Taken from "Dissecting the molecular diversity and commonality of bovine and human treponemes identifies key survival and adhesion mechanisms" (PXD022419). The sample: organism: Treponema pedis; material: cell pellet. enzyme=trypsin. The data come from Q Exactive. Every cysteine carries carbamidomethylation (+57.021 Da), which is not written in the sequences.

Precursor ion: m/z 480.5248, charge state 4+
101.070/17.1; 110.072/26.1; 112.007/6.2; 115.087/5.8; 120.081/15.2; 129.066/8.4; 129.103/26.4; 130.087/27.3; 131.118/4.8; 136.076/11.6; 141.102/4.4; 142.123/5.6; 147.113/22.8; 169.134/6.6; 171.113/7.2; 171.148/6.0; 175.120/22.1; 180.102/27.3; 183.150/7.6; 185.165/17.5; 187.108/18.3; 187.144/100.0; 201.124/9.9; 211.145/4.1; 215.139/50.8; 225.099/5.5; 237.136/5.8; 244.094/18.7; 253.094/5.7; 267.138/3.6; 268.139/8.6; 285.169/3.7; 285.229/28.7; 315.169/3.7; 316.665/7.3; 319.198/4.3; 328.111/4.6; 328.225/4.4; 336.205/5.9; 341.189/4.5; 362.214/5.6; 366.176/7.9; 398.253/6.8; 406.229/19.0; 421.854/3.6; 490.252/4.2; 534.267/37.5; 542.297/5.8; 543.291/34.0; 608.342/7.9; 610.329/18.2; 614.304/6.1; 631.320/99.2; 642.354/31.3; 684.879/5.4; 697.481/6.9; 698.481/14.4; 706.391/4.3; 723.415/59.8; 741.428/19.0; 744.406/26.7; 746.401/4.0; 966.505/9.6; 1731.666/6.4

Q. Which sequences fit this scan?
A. {"LQRPLDLGADVVVHSATK": 0.99}

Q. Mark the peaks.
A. 147.11: y1, 319.20: y3, 406.23: y4, 543.29: y5, 642.35: y6, 741.43: y7, 542.30: y11(2+), 398.25: b3, 723.42: b6, 362.21: b6(2+), 129.10: y1-18, 130.09: y1-17, 706.39: b6-17, 244.09: internal GAD, 336.21: internal VVH, 101.07: immonium Q, 110.07: immonium H

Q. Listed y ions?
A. y1, y3, y4, y5, y6, y7 and y11.

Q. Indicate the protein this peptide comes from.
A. L-methionine gamma-lyase (megL, S5ZP67, Treponema pedis), residues 199 to 216.

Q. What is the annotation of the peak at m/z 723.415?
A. m/z 723.415 = b6; the first 6 residues (LQRPLD), charge 1+.